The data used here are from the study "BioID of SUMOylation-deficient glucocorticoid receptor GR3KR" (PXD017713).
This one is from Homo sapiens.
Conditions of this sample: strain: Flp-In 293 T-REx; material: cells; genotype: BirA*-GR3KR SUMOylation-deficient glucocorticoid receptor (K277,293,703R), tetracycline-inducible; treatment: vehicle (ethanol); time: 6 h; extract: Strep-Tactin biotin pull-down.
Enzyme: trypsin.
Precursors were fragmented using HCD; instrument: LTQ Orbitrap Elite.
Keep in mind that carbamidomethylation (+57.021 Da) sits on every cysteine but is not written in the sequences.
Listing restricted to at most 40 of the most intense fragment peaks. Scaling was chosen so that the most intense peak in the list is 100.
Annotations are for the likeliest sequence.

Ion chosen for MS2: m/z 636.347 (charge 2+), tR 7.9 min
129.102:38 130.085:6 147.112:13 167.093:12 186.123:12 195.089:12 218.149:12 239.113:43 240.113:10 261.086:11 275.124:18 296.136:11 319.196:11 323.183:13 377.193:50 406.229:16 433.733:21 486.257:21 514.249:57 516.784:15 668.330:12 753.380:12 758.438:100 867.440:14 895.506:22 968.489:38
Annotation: 147.11 = y1, 218.15 = y2, 319.20 = y3, 406.23 = y4, 758.44 = y8, 895.51 = y9, 516.78 = y10^2, 377.19 = b4, 514.25 = b5, 753.38 = b8, 433.73 = b9^2, 129.10 = y1-H2O, 130.09 = y1-NH3, 486.26 = a5, 275.12 = int. HH
Peptide: APAHHPAAISTAK (0.99)
Modified residues: none | Theoretical neutral mass: 1270.6782 Da | Explained intensity: 69% | Bond coverage: 8 of 12 | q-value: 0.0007 | Protein's organism: Homo sapiens | Stretches of unproven order: A1-A3, P6-A8